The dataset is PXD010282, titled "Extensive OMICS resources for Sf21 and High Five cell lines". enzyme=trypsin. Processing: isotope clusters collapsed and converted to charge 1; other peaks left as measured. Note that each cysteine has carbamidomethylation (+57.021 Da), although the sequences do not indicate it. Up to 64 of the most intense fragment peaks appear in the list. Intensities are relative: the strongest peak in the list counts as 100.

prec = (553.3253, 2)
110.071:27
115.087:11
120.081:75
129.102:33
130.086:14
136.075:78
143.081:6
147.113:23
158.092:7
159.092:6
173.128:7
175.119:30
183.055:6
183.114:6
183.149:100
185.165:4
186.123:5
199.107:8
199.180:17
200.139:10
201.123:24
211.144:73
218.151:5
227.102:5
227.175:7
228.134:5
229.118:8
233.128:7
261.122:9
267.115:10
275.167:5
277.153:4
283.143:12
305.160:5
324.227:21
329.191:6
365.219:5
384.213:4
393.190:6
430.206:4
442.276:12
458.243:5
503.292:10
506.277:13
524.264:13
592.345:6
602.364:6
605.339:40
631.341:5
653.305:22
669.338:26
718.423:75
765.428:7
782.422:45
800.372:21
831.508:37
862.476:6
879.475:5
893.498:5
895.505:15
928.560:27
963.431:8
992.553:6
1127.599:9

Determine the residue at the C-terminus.
R, that is, arginine.

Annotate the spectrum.
Imm-Y (136.075) | y1-NH3 (158.092) | y1 (175.119) | a2 (183.149) | b2 (211.144) | b3 (324.227) | y3-CH4SO (329.191) | y3 (393.190) | y4-CH4SO (442.276) | y4 (506.277) | y5-CH4SO (605.339) | y5 (669.338) | y6-CH4SO (718.423) | y6 (782.422) | y7-CH4SO (831.508) | y7 (895.505) | y8-CH4SO (928.560) | y8 (992.553)

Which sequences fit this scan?
IPILYLAM(ox)R, probability 0.99